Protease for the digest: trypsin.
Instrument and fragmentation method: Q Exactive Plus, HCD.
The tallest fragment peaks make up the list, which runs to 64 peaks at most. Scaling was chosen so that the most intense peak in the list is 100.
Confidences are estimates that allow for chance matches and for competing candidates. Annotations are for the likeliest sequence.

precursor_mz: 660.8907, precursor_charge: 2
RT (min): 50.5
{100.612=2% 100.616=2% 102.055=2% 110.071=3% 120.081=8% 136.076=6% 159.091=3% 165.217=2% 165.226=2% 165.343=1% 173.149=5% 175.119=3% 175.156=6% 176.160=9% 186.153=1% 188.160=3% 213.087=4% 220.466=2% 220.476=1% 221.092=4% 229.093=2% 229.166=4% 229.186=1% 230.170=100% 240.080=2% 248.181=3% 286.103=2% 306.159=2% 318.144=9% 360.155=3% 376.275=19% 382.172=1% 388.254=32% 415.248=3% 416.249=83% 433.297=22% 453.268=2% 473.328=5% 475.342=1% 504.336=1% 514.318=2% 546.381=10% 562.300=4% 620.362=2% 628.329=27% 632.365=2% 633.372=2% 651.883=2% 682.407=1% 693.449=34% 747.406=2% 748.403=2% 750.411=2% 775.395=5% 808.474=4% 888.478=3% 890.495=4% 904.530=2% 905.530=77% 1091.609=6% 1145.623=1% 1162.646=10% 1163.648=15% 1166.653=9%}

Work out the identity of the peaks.
Imm-F (120.081); Imm-W (159.091); internal-PD (213.087); tag ion (230.170); internal-PDF (360.155); y1 (376.275); a1 (388.254); b1 (416.249); y2 (433.297); y6(2+) (453.268); y3 (546.381); b3 (628.329); prec-18(2+) (651.883); y4 (693.449); a4 (747.406); b4 (775.395); y5 (808.474); b5 (888.478); y6 (905.530)

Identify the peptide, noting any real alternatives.
[TMT6plex]-WPDFLGK[TMT6plex] - 99%

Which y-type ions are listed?
y1, y2, y3, y4, y5 and y6.